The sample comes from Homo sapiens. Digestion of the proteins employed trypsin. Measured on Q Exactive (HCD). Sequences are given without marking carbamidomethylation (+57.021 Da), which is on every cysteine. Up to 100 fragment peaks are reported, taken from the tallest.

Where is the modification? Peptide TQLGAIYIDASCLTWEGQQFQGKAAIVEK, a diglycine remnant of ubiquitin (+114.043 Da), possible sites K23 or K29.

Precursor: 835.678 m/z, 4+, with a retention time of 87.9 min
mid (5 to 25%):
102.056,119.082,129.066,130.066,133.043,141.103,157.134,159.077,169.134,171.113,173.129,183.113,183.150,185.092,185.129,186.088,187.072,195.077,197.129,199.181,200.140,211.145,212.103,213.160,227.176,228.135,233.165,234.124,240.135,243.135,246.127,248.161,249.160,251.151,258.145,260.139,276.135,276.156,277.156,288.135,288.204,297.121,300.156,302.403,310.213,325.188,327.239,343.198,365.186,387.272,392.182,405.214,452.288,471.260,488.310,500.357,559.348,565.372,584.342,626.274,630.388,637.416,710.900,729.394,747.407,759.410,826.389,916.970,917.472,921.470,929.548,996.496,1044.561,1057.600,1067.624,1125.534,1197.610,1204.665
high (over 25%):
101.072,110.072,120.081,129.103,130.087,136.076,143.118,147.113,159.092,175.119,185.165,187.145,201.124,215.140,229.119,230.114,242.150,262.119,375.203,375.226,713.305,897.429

Site: K23. Peptide: TQLGAIYIDASCLTWEGQQFQGK(gg)AAIVEK. Ion evidence (y1 at 147.113, y3 at 375.226 and y6 at 630.388) fits K23, not K29.

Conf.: 0.99
Ions assigned:
101.072	imm. Q
102.056	imm. E
120.081	imm. F
129.103	y1-H2O
130.066	y2-NH3++
130.087	y1-NH3
133.043	imm. C(cam)
136.076	imm. Y
147.113	y1
159.092	imm. W
212.103	b2-H2O
230.114	b2
242.150	int(LGA)
258.145	y2-H2O
276.156	y2
300.156	int(IDA)
325.188	b3-H2O
343.198	b3
375.226	y3
392.182	int(YID)
405.214	int(GAIY)
471.260	b5
488.310	y4
559.348	y5
584.342	b6
630.388	y6
729.394	b7-H2O
747.407	b7
759.410	y13++
916.970	y15++
917.472	y15++ iso1
929.548	y8
1057.600	y9
1204.665	y10